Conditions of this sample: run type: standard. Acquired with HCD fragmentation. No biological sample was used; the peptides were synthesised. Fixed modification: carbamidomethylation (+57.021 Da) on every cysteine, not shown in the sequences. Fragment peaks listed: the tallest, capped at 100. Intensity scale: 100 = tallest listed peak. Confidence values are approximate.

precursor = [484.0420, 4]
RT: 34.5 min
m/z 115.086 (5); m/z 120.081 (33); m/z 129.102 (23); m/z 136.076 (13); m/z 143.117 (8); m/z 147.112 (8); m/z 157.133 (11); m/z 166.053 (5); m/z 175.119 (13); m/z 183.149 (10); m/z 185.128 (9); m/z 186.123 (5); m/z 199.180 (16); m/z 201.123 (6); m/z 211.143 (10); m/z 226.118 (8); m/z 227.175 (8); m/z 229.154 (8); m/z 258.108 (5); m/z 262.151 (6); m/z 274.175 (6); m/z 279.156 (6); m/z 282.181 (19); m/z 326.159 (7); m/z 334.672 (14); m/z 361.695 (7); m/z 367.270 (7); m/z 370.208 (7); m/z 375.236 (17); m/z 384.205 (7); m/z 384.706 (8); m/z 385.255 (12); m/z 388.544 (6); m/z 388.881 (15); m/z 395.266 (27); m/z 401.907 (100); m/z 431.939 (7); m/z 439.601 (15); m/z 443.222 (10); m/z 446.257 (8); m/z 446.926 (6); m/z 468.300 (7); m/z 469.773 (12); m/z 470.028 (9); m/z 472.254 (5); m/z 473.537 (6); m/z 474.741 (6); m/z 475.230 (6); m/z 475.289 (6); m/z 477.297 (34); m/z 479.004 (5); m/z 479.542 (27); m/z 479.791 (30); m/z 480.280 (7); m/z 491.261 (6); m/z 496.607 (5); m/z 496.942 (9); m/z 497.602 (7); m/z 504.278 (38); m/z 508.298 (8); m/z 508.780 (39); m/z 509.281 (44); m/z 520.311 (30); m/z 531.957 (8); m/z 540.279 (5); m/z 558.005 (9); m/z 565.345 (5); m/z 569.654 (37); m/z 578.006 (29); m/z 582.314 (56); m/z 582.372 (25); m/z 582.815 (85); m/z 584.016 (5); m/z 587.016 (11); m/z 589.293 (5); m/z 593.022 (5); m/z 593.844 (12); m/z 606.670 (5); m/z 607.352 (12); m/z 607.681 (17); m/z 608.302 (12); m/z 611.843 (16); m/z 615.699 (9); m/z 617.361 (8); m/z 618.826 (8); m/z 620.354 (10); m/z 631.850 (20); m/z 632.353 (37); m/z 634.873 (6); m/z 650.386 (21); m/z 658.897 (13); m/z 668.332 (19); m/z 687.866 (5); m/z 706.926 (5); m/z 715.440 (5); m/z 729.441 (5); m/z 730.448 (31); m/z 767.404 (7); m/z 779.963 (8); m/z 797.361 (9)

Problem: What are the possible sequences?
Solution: ALARPRPRLGDLIEISR
Chance of being right: 0.99
Alternatives: none close

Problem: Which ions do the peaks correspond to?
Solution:
157.13 → a2
175.12 → y1
185.13 → b2
262.15 → y2
375.24 → y3
401.91 → b11+++
439.60 → b12+++
477.30 → b13+++
479.54 → precursor-H2O++++
479.79 → precursor-H2O++++ 13C
504.28 → y4
508.30 → y9++
520.31 → b14+++
558.01 → b15+++
587.02 → b16+++
593.84 → b11-NH3++
617.36 → y5
634.87 → y11++
650.39 → b12-NH3++
658.90 → b12++
706.93 → b13-NH3++
715.44 → b13++
730.45 → y6
779.96 → b14++

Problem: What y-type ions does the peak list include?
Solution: y1, y2, y3, y4, y5, y6, y9 and y11.